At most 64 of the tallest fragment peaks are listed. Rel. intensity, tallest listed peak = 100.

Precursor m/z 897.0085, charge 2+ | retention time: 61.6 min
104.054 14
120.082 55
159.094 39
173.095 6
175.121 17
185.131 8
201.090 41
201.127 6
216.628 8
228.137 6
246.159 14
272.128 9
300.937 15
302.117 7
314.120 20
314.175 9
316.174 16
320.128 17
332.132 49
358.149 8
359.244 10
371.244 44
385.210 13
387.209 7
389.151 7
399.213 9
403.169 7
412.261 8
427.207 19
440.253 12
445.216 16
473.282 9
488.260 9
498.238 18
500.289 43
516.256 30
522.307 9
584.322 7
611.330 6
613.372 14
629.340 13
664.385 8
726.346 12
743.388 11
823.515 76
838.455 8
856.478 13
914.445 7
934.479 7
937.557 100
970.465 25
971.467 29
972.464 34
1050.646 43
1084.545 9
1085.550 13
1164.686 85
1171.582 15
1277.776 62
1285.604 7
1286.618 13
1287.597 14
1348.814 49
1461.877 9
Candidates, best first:
1. EAMLALNINPIIEPVR: probable
Mods: none
Theoretical neutral mass: 1791.9917 Da
Matched intensity: 63%
Bond coverage: 12 of 15
Protein match: Peptidase T (pepT, A0AB35FZT8)
Precursor neutral mass: 1792.002 Da
Stretches of unproven order: E1-A2, P10-I11, P14-V15
Peak labels:
- 104.054: imm M
- 173.095: a2
- 175.121: y1
- 185.131: internal LA
- 201.090: b2
- 228.137: internal LN
- 314.120: b3-H2O
- 316.174: internal AML
- 332.132: b3
- 371.244: y3
- 387.209: internal AMLA
- 412.261: internal LALN
- 427.207: b4-H2O
- 445.216: b4
- 488.260: a5
- 500.289: y4
- 516.256: b5
- 611.330: b6-H2O
- 613.372: y5
- 629.340: b6
- 743.388: b7
- 823.515: y7
- 838.455: b8-H2O
- 856.478: b8
- 937.557: y8
- 1050.646: y9
- 1164.686: y10
- 1277.776: y11
- 1348.814: y12

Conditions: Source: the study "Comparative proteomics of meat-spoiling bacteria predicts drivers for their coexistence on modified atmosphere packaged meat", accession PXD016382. Experimental condition: material: bacterial cells; medium: meat simulation medium; time: exponential growth phase. Proteins were digested with trypsin. Instrument = Q Exactive HF-X; fragmentation = HCD.